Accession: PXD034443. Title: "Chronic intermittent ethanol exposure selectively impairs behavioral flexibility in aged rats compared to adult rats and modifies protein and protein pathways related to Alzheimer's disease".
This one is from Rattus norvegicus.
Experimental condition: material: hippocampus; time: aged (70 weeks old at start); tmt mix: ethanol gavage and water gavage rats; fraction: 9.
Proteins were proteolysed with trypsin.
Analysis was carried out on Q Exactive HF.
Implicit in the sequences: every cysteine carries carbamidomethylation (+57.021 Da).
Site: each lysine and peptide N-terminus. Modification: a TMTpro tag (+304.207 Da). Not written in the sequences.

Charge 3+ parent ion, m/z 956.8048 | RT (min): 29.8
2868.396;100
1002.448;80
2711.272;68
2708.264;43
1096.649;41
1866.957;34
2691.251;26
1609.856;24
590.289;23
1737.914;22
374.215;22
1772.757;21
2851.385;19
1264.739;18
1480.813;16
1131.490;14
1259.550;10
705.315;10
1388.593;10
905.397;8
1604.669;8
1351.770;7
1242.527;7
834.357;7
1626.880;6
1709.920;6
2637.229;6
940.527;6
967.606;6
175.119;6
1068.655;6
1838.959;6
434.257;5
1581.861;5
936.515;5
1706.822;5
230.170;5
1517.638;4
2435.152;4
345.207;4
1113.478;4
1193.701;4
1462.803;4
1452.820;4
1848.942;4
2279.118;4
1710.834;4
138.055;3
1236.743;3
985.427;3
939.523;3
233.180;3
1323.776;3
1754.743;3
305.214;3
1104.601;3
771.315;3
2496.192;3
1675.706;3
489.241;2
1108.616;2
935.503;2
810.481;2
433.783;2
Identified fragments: y1+ at 175.119, y3+ at 374.215, y4+ at 489.241, y5+ at 590.289, y6+ at 705.315, y7+ at 834.357, y8+ at 905.397, y9+ at 1002.448, y10+ at 1131.490, y11+ at 1259.550, y12+ at 1388.593, y13+ at 1517.638, y14+ at 1604.669, y15+ at 1675.706, y16+ at 1772.757, y19+ at 2435.152, b1+ at 434.257, b2++ at 433.783, b3+ at 967.606, b4+ at 1096.649, b5+ at 1193.701, b6+ at 1264.739, b7+ at 1351.770, b8+ at 1480.813, b9+ at 1609.856, b10+ at 1737.914, b11+ at 1866.957, b15+ at 2279.118, y9-NH3+ at 985.427, y10-H2O+ at 1113.478, y11-NH3+ at 1242.527, y16-H2O+ at 1754.743, b8-H2O+ at 1462.803, b11-H2O+ at 1848.942, a4+ at 1068.655, a6+ at 1236.743, a7+ at 1323.776, a8+ at 1452.820, a9+ at 1581.861, a10+ at 1709.920, a11+ at 1838.959, precursor+ at 2868.396, whole tag at 305.214
Shortlist:
#1 EKTEPASEEQEPAEDTDQAR, secure, 99%
Calculated monoisotopic mass: 2867.3918 Da; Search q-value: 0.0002